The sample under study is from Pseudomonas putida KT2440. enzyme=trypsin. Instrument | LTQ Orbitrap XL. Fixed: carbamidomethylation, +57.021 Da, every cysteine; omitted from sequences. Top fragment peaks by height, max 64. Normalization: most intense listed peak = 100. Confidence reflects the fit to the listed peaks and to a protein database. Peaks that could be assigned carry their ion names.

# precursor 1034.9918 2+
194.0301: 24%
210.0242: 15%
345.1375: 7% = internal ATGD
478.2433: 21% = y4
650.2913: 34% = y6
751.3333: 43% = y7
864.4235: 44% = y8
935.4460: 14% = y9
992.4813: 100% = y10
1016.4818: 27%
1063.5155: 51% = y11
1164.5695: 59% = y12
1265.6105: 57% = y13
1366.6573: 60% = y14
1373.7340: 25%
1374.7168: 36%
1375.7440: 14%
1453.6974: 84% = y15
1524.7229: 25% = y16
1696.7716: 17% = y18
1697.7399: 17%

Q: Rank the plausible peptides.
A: VTATGDASTTTAGALTGDATMR
Reliability: 0.99
Not ruled out: none in contention

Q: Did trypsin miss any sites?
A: None were missed.

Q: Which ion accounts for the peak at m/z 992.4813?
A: Peak at m/z 992.4813, assigned y10: the last 10 residues (GALTGDATMR), charge 1+.